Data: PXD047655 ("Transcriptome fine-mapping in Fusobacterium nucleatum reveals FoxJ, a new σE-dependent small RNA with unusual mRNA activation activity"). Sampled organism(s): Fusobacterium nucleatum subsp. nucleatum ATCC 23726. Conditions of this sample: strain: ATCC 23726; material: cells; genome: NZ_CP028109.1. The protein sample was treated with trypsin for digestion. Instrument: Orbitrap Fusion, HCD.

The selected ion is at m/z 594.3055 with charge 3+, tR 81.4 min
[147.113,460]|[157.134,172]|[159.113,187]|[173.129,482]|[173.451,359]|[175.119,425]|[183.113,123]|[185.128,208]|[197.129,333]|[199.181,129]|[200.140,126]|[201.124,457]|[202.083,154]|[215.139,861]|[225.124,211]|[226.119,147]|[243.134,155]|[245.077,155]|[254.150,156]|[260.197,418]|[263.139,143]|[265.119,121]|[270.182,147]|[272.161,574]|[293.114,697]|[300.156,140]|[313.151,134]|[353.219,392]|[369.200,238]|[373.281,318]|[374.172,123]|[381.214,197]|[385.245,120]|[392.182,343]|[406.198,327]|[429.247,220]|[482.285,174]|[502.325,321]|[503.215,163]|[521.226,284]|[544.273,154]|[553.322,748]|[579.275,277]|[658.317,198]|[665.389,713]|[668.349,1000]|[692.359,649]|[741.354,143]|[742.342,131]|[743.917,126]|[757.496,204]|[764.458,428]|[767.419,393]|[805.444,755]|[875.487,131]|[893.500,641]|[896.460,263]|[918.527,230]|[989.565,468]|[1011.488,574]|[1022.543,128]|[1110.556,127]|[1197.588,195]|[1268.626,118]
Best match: SNKVDNTEEVYEILK, 99%
PTMs: none
Calculated monoisotopic mass: 1779.8891 Da
Precursor mass error: +3.1 ppm
Cleavages seen: 12 of 14
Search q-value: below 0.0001
From protein: Signal recognition particle receptor FtsY (ftsY, D5RCM6)
Measured neutral mass: 1779.895 Da
Residues the ladder does not order: S1-N2, K3-V4
Peak annotations: y1 147.113; b2 202.083; y2 260.197; b3-NH3 313.151; y3 373.281; internal EVY-H2O 374.172; internal EVY 392.182; internal YEI 406.198; b4 429.247; y4 502.325; internal EEVY 521.226; b5 544.273; b6 658.317; y5 665.389; b7-H2O 741.354; b7-NH3 742.342; y6 764.458; y7-H2O 875.487; y7 893.500; y8 1022.543